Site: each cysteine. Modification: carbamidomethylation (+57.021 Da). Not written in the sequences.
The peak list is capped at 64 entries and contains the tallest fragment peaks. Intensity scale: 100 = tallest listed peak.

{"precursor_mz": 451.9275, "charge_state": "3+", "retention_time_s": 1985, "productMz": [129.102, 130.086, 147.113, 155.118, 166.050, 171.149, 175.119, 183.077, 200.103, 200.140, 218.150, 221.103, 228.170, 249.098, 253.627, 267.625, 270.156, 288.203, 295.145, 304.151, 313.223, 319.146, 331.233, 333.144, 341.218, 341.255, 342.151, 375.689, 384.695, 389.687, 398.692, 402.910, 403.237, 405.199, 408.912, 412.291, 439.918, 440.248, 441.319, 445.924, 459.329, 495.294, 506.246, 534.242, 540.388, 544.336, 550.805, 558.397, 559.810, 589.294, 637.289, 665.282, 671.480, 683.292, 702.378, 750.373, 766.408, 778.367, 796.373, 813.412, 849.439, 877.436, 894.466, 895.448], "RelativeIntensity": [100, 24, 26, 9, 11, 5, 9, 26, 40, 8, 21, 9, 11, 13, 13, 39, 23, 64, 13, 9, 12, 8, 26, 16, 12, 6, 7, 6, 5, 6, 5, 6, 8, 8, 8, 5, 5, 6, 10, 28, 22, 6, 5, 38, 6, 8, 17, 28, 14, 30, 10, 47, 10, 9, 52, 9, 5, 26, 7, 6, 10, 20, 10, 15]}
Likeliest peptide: EHREMLVKLAK (prob. 0.99)
Formula: C59H104N18O16S
Monoisotopic mass: 1352.7598 Da
Intensity explained: 58%
Bonds covered: 8 of 10
Species: Homo sapiens
Order not shown by the fragments: R3-M5
Marked peaks:
y1-H2O	129.102
y1-NH3	130.086
y1	147.113
y2-H2O	200.140
y2	218.150
internal-VK	228.170
b2-H2O	249.098
b4-H2O++	267.625
y3-H2O	313.223
y3	331.233
b5-H2O++	333.144
internal-LVK	341.255
b5++	342.151
b6-H2O++	389.687
b6++	398.692
b3-H2O	405.199
y10+++	408.912
internal-VKLA	412.291
y4-H2O	441.319
parent-H2O+++	445.924
y4	459.329
b4-H2O	534.242
y9++	544.336
y5	558.397
b9-H2O++	559.810
b5-H2O	665.282
y6	671.480
b5	683.292
b6-H2O	778.367
b6	796.373
b7-H2O	877.436
b7	895.448

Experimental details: Organism: Homo sapiens. Cleaved with trypsin. Fragmentation used: HCD.